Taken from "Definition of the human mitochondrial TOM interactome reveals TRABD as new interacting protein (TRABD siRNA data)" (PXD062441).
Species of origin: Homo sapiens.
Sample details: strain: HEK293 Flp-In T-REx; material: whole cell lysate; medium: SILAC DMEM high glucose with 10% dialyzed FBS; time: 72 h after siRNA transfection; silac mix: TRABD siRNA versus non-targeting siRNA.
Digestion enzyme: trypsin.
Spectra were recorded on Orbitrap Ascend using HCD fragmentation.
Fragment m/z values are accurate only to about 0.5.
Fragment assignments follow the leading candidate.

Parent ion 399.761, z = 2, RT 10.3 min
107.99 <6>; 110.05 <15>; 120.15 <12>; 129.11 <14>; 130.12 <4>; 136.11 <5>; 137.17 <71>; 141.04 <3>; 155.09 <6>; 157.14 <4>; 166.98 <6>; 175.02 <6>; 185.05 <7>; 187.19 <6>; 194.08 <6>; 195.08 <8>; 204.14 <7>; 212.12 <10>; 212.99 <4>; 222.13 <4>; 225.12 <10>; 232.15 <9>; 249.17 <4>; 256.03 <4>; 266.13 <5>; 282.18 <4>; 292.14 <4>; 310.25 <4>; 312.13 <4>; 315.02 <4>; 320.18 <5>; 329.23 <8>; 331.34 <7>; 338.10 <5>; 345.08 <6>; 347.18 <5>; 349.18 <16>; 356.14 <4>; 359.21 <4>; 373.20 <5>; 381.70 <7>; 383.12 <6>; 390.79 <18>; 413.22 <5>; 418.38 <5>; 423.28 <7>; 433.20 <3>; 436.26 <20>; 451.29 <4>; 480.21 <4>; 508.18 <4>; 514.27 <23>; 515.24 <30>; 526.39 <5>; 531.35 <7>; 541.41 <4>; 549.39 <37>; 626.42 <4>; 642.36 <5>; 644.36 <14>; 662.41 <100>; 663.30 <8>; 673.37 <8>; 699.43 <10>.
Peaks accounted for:
* 155.09 = y1+ +K[Label:13C(6)15N(2)]
* 212.12 = y2+ +G
* 349.18 = y3+ +H
* 436.26 = y4+ +S
* 549.39 = y5+ +L
* 662.41 = y6+ +L
* 644.36 = b6+
* 137.17 = y1-H2O+
* 194.08 = y2-H2O+
* 195.08 = y2-NH3+
* 531.35 = y5-H2O+
* 232.15 = b2-H2O+
* 626.42 = b6-H2O+
* 222.13 = a2+
* 390.79 = precursor-H2O++
* 110.05 = imm(H)
* 663.30 = y6+ isotope
Candidate: K[Label:13C(6)15N(2)]LLSHGK[Label:13C(6)15N(2)]
Match probability: 99%
PTMs: a heavy SILAC label on K1 and a heavy SILAC label on K7
Calculated monoisotopic mass: 797.5094 Da
Bonds covered: 6 of 6
Protein match: Large ribosomal subunit protein eL6 (RPL6, Q02878)
Residues: 124-130
Taxon: Homo sapiens
Observed mass: 797.507 Da
Order not fixed by the main ion series: none